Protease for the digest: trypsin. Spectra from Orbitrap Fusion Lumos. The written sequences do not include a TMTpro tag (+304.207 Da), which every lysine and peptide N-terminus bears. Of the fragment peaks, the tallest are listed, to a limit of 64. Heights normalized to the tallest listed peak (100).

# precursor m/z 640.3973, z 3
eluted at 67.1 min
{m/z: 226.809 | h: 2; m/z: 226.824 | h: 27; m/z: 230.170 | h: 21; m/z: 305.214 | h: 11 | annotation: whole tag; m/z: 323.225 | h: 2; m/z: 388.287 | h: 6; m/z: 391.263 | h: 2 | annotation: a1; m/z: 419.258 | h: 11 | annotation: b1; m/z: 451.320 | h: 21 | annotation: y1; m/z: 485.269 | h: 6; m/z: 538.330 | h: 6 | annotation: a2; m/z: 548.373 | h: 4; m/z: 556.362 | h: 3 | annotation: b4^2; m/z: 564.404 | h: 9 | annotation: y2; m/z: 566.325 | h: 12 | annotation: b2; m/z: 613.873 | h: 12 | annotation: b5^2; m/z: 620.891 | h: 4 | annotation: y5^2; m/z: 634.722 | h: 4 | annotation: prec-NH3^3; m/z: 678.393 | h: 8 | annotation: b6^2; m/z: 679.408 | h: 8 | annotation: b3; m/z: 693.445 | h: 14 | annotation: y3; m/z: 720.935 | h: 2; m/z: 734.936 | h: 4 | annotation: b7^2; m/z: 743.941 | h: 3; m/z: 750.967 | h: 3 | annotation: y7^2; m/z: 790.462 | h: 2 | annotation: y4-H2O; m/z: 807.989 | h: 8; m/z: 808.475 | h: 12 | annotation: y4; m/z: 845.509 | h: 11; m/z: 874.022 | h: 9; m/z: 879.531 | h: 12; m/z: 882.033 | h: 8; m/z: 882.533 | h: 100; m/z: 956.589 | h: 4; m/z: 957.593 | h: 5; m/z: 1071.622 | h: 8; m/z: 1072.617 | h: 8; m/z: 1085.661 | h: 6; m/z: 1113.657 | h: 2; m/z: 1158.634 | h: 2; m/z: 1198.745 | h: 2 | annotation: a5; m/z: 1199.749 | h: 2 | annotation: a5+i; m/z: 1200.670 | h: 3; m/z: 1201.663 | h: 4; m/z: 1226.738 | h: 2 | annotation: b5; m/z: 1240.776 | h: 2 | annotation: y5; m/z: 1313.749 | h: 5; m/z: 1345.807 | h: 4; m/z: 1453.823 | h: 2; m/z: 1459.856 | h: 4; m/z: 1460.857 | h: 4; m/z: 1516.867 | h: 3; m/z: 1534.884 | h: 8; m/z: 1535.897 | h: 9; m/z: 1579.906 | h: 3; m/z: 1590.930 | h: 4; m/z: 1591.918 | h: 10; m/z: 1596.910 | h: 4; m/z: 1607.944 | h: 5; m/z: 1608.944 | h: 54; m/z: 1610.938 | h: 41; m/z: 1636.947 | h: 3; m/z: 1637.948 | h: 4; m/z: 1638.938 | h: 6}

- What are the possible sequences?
  NFIKDELK
Conf.: near certain
Also possible: none in contention

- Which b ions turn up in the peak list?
  b1, b2, b3, b4, b5, b6 and b7.